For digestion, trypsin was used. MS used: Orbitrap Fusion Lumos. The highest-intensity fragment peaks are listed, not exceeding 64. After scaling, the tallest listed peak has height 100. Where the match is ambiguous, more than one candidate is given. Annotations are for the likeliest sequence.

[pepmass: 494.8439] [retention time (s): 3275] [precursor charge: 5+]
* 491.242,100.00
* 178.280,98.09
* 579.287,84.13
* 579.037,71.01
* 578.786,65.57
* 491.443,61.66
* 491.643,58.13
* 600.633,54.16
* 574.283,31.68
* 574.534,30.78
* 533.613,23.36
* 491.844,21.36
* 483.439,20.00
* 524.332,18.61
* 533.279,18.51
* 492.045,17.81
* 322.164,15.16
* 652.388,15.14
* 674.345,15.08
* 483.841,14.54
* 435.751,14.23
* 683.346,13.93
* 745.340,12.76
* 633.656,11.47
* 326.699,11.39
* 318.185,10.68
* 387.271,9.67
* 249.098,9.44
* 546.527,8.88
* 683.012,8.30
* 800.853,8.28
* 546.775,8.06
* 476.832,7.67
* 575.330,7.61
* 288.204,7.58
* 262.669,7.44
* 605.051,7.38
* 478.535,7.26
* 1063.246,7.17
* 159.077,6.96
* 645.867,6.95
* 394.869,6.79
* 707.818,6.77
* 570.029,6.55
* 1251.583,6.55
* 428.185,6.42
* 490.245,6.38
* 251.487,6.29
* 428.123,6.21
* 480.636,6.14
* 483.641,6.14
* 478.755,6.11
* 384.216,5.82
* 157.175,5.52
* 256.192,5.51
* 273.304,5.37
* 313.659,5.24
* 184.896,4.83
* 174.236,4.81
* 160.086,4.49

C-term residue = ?
Arginine, i.e. R.

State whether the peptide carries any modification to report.
No reportable modification.

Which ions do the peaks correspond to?
precursor-18(5+) 491.242, precursor-17(5+) 491.443, precursor-17(5+) iso1 491.643, y15(3+) 600.633, y13(3+) iso1 533.613, precursor-17(5+) iso2 491.844, y20(5+) 483.439, y4 524.332, y13(3+) 533.279, precursor-17(5+) iso3 492.045, y5 652.388, y11(2+) 674.345, y20(5+) iso2 483.841, y7(2+) 435.751, y16(3+) 633.656, y5(2+) 326.699, y5-17(2+) 318.185, y3 387.271, b14(2+) 800.853, y2 288.204, y4(2+) 262.669, b2 159.077, b8-18(2+) 428.185, y20(5+) iso1 483.641

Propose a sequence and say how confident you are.
GTEHFVSDLHGEYQAFQHVLR (99%)